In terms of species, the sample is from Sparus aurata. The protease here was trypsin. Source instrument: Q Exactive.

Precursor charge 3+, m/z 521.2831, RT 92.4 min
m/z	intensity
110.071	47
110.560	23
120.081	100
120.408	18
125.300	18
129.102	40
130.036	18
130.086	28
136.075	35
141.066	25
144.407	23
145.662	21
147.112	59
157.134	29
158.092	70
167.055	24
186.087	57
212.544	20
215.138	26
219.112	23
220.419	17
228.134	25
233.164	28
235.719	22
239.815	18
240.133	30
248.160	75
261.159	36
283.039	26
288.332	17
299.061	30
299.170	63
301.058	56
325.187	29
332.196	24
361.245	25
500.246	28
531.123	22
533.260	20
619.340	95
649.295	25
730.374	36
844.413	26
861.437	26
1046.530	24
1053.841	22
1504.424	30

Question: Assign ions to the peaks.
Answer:
m/z 147.112: y_1
m/z 248.160: y_2
m/z 361.245: y_3
m/z 619.340: y_6
m/z 861.437: y_8
m/z 186.087: b_2
m/z 299.170: b_3
m/z 129.102: y_1-H2O
m/z 130.086: y_1-NH3
m/z 730.374: y_7-NH3
m/z 844.413: y_8-NH3
m/z 500.246: b_5-NH3
m/z 158.092: a_2
m/z 215.138: internal IT
m/z 219.112: internal FA
m/z 228.134: internal IN
m/z 233.164: internal LF-CO
m/z 261.159: internal LF
m/z 332.196: internal ALF
m/z 120.081: imm. F

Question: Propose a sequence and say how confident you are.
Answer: NALFAAINQGSNITK
Estimated confidence: 0.99

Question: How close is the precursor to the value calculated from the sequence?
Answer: A theoretical m/z of 521.2826 puts the error at +0.9 ppm.

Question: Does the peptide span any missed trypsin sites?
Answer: None.